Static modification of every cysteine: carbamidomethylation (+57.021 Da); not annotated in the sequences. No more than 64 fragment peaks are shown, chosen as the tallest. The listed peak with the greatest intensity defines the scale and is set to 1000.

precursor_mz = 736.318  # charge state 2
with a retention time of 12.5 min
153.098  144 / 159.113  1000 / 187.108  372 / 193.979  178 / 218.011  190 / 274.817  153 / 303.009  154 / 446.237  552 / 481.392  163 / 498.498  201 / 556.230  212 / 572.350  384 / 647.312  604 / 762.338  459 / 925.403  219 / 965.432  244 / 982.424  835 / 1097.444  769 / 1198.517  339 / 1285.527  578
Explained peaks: 446.24: y4, 647.31: y6, 762.34: y7, 925.40: y8, 982.42: y9, 1097.44: y10, 1285.53: y12, 187.11: b2, 159.11: a2
Best candidate: SVSTDGYDSNPSSR 99%
Calculated monoisotopic mass: 1470.6223 Da
Share of listed intensity explained: 70%
Observed mass: 1470.621 Da
Order taken from the database: S1-V2, S3-T4, S9-N10, P11-R14

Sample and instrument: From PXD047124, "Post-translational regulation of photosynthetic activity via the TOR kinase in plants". Sample species: Nicotiana benthamiana. Conditions of this sample: material: leaf; treatment: biotin labelling; extract: streptavidin enrichment of biotinylated proteins. The peptides result from digestion with trypsin. MS2 spectra: HCD, acquired on Q Exactive.